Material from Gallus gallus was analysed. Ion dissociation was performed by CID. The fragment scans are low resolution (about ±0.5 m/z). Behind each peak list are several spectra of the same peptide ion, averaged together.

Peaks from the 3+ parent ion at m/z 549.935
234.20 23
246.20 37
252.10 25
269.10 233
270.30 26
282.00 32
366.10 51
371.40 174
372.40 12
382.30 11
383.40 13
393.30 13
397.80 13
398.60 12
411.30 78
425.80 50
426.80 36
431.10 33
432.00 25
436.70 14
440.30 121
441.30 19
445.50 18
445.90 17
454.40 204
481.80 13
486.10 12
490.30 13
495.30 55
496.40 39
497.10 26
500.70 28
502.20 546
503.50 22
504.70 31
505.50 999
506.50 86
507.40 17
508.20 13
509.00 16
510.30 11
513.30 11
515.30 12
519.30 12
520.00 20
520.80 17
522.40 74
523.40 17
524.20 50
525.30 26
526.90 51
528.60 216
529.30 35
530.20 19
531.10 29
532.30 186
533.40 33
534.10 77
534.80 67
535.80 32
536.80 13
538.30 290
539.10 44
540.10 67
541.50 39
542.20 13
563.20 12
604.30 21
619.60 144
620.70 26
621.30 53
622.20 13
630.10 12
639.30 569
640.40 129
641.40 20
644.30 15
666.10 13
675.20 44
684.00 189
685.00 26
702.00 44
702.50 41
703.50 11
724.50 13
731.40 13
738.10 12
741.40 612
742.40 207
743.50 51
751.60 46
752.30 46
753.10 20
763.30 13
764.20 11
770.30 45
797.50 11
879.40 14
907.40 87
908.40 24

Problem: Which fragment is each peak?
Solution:
505.50  y9++
741.40  y7
639.30  b6
502.20  y13+++
742.40  y7 M+1
454.40  b8++
684.00  y12++
371.40  y7++
619.60  y11++
640.40  b6 M+1
907.40  b8
411.30  b4
621.30  b6-H2O
524.20  b5
770.30  b7
246.20  y2
282.00  b3
908.40  b8 M+1
622.20  b6-H2O M+1

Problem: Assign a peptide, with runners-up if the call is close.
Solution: GSHEIDMHPVNGQVK [near certain]

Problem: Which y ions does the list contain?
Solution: y2, y7, y9, y11, y12 and y13.